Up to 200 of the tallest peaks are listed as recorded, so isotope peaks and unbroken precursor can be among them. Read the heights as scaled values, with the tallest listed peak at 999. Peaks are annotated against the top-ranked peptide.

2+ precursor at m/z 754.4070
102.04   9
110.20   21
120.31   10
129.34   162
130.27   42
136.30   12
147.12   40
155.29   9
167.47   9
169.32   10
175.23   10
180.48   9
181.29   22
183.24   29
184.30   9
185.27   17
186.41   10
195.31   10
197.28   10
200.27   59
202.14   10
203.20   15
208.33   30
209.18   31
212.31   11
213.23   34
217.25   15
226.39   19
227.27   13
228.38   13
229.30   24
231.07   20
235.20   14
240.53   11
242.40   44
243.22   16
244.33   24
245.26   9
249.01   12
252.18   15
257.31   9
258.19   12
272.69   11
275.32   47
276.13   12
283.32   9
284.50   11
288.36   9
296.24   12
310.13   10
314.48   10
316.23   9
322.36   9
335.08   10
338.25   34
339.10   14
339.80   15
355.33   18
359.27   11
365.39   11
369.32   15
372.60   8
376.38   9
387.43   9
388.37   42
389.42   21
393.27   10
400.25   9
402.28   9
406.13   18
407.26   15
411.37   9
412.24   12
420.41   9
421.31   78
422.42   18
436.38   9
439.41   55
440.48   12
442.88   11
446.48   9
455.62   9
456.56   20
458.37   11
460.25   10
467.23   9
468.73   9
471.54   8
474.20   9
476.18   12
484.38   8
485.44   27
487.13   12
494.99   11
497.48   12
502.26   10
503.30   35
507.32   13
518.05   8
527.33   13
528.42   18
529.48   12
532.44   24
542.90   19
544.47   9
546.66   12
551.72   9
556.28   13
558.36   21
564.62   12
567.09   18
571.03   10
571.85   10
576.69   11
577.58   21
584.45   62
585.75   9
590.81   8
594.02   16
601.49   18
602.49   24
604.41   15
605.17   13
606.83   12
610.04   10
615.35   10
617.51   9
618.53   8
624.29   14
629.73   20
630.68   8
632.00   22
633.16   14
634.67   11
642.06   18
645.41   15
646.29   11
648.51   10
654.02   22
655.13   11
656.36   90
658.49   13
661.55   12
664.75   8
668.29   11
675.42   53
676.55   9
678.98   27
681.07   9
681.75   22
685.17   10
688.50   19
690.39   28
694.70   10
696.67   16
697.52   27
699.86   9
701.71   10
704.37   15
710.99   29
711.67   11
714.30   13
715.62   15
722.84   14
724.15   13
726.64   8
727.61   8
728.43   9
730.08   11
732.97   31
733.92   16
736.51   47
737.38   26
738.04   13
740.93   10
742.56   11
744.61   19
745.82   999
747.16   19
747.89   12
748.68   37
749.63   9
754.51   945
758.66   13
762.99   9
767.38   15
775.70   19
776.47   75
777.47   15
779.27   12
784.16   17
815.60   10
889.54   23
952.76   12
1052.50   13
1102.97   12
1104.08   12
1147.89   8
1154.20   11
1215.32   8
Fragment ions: 147.12 y1, 209.18 b2-NH3, 275.32 y2, 388.37 y3, 503.30 y4, 675.42 y6, 676.55 y6+i, 690.39 y12^2, 745.82 precursor-H2O^2, 776.47 y7, 777.47 y7+i, 889.54 y8
Candidate sequences:
- QPETYLTATDLKK - almost certain
Modified residues: none | Formula: C67H110N16O23 | Error: +4.3 ppm | Backbone bonds with an ion: 8 of 12 | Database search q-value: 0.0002 | Protein: Interphotoreceptor matrix proteoglycan 1 (Impg1, Q8R1W8) | Position in protein: 347-359 | Organism: Mus musculus | Precursor neutral mass: 1506.799 Da | Order not shown by the fragments: P2-Y5, A8-T9

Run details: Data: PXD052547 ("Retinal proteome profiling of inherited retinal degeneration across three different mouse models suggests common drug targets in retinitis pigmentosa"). Species sampled: Mus musculus. The sample: material: retina; genotype: RhoP23H/WT heterozygous; health: retinitis pigmentosa model (autosomal dominant). Protein cleavage by trypsin. Instrument: Orbitrap Fusion Lumos, HCD. Low-resolution MS/MS; allow 0.5 m/z on fragment masses.